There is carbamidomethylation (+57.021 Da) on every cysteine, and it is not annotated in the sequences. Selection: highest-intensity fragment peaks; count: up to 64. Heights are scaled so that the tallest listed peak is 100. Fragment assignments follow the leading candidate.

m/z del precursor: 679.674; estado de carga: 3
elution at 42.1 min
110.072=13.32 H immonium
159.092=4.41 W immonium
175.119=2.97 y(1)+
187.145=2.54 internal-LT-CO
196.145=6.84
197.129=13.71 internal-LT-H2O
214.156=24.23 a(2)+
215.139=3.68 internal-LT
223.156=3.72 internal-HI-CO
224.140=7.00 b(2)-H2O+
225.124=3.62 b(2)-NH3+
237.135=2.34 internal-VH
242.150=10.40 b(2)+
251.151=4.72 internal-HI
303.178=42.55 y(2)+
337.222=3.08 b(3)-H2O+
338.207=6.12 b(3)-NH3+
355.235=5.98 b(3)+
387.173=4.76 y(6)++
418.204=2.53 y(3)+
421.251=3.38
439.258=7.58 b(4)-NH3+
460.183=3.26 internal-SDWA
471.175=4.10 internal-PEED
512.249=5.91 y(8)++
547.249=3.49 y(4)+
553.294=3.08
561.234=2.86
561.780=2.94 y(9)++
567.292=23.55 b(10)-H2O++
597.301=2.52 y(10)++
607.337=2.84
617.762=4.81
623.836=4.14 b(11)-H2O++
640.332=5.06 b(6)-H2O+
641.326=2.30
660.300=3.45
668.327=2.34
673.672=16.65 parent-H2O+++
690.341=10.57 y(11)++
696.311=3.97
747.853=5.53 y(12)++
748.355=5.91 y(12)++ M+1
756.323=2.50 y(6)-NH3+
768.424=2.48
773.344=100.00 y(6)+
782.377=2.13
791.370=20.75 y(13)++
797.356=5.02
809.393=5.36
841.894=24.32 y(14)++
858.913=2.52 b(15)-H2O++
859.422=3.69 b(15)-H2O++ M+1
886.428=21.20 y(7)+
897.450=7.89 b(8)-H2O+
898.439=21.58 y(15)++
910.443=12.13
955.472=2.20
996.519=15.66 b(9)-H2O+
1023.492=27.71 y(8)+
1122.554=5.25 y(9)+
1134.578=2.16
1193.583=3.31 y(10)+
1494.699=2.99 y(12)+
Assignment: QLLTSDWAVHIPEEDQR (99%)
Elemental formula: C89H137N25O30; Calculated monoisotopic mass: 2035.9963 Da; Intensity explained: 89%; Bonds covered: 14 of 16; Organism: Homo sapiens

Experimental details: This sample is of Homo sapiens origin. Dissociation method: HCD.